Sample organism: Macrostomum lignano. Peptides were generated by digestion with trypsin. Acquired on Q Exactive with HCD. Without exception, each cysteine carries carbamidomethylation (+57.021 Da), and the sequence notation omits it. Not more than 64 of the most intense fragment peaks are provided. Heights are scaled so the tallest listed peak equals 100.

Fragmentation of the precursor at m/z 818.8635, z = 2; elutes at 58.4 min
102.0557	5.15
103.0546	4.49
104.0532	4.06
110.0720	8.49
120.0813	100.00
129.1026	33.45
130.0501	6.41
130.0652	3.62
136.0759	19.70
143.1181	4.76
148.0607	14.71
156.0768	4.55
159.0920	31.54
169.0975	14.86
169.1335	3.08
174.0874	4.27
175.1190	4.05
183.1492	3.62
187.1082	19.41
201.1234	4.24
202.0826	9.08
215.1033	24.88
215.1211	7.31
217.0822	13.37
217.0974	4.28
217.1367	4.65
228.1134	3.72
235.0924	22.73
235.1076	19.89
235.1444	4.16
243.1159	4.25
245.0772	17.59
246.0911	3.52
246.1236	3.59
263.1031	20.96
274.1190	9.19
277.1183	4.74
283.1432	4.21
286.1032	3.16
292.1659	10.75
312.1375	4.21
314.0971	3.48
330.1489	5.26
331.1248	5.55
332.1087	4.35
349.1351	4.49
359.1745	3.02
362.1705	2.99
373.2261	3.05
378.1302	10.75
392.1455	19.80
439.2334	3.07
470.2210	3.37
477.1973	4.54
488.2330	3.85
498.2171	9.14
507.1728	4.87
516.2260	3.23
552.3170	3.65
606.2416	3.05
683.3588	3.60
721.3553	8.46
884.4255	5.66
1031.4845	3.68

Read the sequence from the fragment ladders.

The precursor appears at m/z 818.8635 with charge 2+; its neutral mass is 1635.712 Da.

Beginning at water plus a proton (19.018), read the y ions from the C-terminus:
y1 148.0607: +129.0429 = E
y2 235.0924: +87.0317 = S
y3 349.1351: +114.0427 = N
y 721.3553: +372.2202 = a gap of unknown composition
y 884.4255: +163.0702 = Y
y 1031.4845: +147.0590 = F
From the last y ion up to MH+: 605.24 = a gap of unknown composition

b ladder from the N-terminus, baseline proton = 1.007:
b2 215.1033: +214.0960 = a gap (could be D + V, in either order)
b3 362.1705: +147.0672 = F
b4 477.1973: +115.0268 = D
b5 606.2416: +129.0443 = E

Result: [214.0960]FDEFY[372.2202]NSE, incomplete where a mass is shown.

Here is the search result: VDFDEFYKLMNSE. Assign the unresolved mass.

214.0960: VD, 214.095 by calculation
372.2202: KLM, 372.220 by calculation
Calculated mass 1635.713 Da; observed 1635.712 Da.

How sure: secure
Assigned peaks:
  148.0607 y1
  235.0924 y2
  349.1351 y3
  721.3553 y6
  884.4255 y7
  1031.4845 y8
  215.1033 b2
  362.1705 b3
  477.1973 b4
  606.2416 b5
  130.0501 y1-H2O
  217.0822 y2-H2O
  331.1248 y3-H2O
  332.1087 y3-NH3
  187.1082 a2
  174.0874 internal NS-CO
  202.0826 internal NS
  235.1076 internal DF-CO
  245.0772 internal DE
  246.0911 internal MN
  263.1031 internal DF
  277.1183 internal EF
  292.1659 internal YK
  359.1745 internal LMN
  373.2261 internal KLM
  378.1302 internal DFD
  392.1455 internal FDE
  439.2334 internal FYK
  507.1728 internal DFDE
  552.3170 internal FYKL
  102.0557 Imm-E
  104.0532 Imm-M
  120.0813 Imm-F
  136.0759 Imm-Y